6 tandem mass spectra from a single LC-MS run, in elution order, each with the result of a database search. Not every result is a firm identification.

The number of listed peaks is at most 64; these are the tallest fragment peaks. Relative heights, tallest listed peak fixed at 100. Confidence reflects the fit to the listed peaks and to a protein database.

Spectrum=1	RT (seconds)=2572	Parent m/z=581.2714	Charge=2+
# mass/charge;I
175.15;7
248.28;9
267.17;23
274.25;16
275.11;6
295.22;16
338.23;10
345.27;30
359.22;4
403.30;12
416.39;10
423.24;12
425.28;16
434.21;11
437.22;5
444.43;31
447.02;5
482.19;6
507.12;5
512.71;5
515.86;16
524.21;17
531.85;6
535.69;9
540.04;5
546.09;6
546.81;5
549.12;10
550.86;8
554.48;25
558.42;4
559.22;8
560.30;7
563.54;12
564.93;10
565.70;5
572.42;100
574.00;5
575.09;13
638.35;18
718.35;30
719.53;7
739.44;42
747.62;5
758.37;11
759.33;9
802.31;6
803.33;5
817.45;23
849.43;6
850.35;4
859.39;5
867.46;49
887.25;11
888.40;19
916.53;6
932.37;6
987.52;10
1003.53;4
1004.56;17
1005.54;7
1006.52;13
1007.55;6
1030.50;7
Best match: MYQTNSVYR
Confidence: 99%
Runners-up: none
Fragment matches: 175.15 -> y1 | 267.17 -> a2 | 295.22 -> b2 | 338.23 -> y2 | 423.24 -> b3 | 425.28 -> y7-H2O++ | 434.21 -> y7++ | 437.22 -> y3 | 515.86 -> y8++ | 524.21 -> b4 | 572.42 -> precursor-H2O++ | 638.35 -> y5 or b5 | 739.44 -> y6 | 849.43 -> y7-H2O | 867.46 -> y7 | 987.52 -> b8 | 1030.50 -> y8

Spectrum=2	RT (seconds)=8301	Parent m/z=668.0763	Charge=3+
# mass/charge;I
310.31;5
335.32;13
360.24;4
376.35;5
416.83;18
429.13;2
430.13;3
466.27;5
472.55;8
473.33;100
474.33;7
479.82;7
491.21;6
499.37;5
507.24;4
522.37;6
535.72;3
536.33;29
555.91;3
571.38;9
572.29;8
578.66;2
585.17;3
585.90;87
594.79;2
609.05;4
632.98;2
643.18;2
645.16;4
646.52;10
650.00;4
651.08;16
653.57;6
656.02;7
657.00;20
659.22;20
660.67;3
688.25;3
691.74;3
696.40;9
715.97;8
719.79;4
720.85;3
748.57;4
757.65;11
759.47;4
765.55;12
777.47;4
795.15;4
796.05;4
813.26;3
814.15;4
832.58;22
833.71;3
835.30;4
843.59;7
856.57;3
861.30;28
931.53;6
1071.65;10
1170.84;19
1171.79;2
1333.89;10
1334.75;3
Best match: (tmt)-VGIFSQPIVYPVPK(tmt)
Confidence: 99%
Runners-up: none
Fragment matches: 335.32 -> y4++ | 376.35 -> y1 | 416.83 -> y5++ | 473.33 -> y2 | 474.33 -> y2 iso1 | 479.82 -> b7++ | 499.37 -> b3 | 536.33 -> b8++ | 571.38 -> y8++ | 585.90 -> b9++ | 646.52 -> b4 | 715.97 -> b11++ | 765.55 -> b12++ | 814.15 -> b13++ | 832.58 -> y5 | 833.71 -> y5 iso1 | 843.59 -> b6-H2O | 861.30 -> b6 | 931.53 -> y6 | 1071.65 -> b8 | 1170.84 -> b9 | 1171.79 -> b9 iso1 | 1333.89 -> b10 | 1334.75 -> b10 iso1

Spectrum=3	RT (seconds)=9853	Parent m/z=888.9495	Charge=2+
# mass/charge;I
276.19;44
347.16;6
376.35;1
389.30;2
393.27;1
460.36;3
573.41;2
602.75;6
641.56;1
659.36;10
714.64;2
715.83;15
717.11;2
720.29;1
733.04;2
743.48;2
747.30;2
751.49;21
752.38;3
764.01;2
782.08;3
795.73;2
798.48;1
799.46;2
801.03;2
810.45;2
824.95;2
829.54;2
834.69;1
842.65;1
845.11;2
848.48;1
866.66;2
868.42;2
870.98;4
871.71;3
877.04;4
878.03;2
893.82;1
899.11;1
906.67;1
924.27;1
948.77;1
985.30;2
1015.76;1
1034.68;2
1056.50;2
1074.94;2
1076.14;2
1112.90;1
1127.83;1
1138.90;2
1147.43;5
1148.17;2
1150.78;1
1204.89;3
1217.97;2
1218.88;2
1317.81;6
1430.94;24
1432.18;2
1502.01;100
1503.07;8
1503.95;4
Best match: (tmt)-MLVC(cam)GEDLGLLAPC(cam)
Confidence: 99%
Runners-up: none
Fragment matches: 276.19 -> y2 | 347.16 -> y3 | 460.36 -> y4 | 1317.81 -> b10 | 1430.94 -> b11 | 1502.01 -> b12 | 1503.07 -> b12 iso1

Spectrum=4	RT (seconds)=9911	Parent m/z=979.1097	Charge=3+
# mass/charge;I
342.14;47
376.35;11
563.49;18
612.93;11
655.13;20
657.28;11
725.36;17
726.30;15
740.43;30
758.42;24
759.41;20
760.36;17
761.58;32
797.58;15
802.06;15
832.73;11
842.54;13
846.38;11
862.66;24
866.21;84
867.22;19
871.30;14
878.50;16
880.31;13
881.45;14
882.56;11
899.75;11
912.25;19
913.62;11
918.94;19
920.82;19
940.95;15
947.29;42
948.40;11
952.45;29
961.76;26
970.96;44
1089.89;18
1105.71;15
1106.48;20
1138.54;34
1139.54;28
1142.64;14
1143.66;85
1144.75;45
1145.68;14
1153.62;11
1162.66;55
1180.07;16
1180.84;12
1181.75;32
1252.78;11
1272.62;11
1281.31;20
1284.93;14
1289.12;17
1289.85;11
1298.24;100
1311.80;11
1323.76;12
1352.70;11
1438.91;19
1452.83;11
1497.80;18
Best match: (tmt)-YQGFMESAPASVDANPEWLGDVC(cam)Y
Confidence: 90%
Runners-up: none
Fragment matches: 342.14 -> y2 | 725.36 -> b4 | 740.43 -> b12-H2O++ | 842.54 -> b14++ | 899.75 -> b15++ | 912.25 -> y7 | 1105.71 -> b18++ | 1138.54 -> y9 | 1139.54 -> y9 iso1 | 1143.66 -> b8 | 1144.75 -> b8 iso1 | 1181.75 -> b20-H2O++ | 1252.78 -> y10 | 1311.80 -> b10 | 1323.76 -> y11 | 1497.80 -> b12

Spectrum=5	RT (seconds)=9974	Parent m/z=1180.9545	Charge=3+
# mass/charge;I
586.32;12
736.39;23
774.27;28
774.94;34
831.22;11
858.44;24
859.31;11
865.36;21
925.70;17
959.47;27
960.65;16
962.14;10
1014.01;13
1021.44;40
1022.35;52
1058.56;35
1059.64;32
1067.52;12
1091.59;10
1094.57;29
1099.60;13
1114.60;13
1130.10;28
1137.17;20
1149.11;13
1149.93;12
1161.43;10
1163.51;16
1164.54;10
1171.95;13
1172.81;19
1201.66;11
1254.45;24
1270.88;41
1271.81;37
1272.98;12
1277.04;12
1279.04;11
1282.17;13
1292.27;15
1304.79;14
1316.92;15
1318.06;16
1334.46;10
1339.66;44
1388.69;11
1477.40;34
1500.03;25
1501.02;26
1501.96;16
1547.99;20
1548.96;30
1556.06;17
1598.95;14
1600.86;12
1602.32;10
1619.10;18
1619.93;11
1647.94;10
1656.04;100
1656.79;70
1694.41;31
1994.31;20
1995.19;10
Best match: (tmt)-LAQC(cam)QEVLVNDYFLAPLK(tmt)DEFLEN(deam)GR
Confidence: 80%
Runners-up: anything else - 20%
Fragment matches: 736.39 -> y6 | 865.36 -> y7 | 959.47 -> b6 | 960.65 -> b6 iso1 | 962.14 -> b14++ | 1021.44 -> y15++ | 1058.56 -> b7 | 1270.88 -> b9 | 1271.81 -> b9 iso1 | 1547.99 -> y11 | 1600.86 -> y12-H2O | 1619.10 -> y12 | 1619.93 -> y12 iso1

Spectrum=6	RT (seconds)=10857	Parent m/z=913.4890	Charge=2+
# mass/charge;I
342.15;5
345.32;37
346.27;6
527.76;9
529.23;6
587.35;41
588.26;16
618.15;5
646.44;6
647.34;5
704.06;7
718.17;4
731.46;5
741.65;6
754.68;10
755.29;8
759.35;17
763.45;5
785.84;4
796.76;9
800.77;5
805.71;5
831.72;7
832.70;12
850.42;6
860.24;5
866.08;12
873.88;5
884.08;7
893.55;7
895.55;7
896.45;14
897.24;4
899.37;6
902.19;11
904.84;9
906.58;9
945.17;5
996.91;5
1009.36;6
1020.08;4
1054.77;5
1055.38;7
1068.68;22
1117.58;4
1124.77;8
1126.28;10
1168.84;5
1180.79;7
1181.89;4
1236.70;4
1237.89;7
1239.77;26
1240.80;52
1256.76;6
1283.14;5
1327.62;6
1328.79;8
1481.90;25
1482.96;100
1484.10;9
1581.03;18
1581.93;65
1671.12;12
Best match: (tmt)-DPGFLFFADLIDAR
Confidence: 99%
Runners-up: none
Fragment matches: 345.32 -> b1 | 587.35 -> y5 | 588.26 -> y5 iso1 | 646.44 -> b4 | 731.46 -> a5 | 759.35 -> b5 | 904.84 -> precursor-H2O++ | 906.58 -> b6 | 1124.77 -> b8 | 1180.79 -> y10 | 1181.89 -> y10 iso1 | 1239.77 -> b9 | 1327.62 -> y11 | 1481.90 -> y13 | 1581.03 -> b12

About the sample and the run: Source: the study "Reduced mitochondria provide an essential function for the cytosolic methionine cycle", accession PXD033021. Material from Paratrimastix pyriformis was analysed. Sample conditions: material: cells; tmt channels: differential centrifugation subcellular fractions (LOPIT). The digestion used trypsin. Run on Orbitrap Fusion, fragmented with CID. Fragments were measured at unit resolution, so match them within 0.5 m/z.